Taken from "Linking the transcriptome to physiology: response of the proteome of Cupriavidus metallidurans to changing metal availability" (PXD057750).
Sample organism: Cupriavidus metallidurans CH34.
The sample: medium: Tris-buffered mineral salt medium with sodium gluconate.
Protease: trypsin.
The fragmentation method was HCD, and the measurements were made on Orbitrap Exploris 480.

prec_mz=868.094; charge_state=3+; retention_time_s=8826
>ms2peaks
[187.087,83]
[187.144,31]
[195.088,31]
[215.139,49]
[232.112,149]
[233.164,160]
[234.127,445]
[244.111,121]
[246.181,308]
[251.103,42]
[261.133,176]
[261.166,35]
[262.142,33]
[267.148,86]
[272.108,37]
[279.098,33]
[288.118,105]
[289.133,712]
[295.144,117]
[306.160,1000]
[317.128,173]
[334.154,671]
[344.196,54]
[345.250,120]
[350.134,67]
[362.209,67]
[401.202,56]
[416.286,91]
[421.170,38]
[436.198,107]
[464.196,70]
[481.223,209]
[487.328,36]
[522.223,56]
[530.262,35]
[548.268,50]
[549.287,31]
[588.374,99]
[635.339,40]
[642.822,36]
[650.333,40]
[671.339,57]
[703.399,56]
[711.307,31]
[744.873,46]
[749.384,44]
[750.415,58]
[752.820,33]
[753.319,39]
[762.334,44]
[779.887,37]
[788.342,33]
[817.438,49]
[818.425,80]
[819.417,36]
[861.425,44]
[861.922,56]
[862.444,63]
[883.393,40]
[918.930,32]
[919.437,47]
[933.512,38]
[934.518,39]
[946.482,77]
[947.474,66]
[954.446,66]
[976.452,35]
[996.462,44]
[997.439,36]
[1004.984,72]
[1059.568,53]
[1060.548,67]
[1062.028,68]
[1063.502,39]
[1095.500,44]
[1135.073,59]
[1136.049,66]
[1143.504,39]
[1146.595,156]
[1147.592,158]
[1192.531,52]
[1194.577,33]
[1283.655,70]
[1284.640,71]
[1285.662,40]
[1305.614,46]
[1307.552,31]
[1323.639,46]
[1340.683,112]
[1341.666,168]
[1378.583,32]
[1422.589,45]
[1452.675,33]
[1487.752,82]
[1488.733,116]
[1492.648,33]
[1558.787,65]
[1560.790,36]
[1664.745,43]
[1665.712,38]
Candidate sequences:
  WFFLTADYAFGHSLENDTAAVVK - very high
Elemental formula: C123H172N28O35
Explained intensity: 47%
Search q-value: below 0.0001
Protein match: ABC-type transporter, periplasmic component (Rmet_3518, Q1LHI6)
Residues: 169-191
Order taken from the database: W1-F2, V22-K23
Fragment assignments: 246.181 is y2 +VK | 345.250 is y3 +V | 416.286 is y4 +A | 487.328 is y5 +A | 588.374 is y6 +T | 703.399 is y7 +D | 817.438 is y8 +N | 946.482 is y9 +E | 1059.568 is y10 +L | 1146.595 is y11 +S | 1283.655 is y12 +H | 1340.683 is y13 +G | 1487.752 is y14 +F | 1558.787 is y15 +A | 779.887 is y15^2 | 861.425 is y16^2 +Y | 918.930 is y17^2 +D | 954.446 is y18^2 +A | 1004.984 is y19^2 +T | 1135.073 is y21^2 +FL | 334.154 is b2 +WF | 481.223 is b3 +F | 1323.639 is y13-NH3 | 996.462 is y19-NH3^2 | 306.160 is a2 | 288.118 is internal-TAD | 344.196 is internal-FLT-H2O | 350.134 is internal-ADY | 362.209 is internal-FLT | 401.202 is internal-LTAD | 421.170 is internal-ADYA | 861.922 is y16^2 iso1 | 919.437 is y17^2 iso1 | 1147.592 is y11 iso1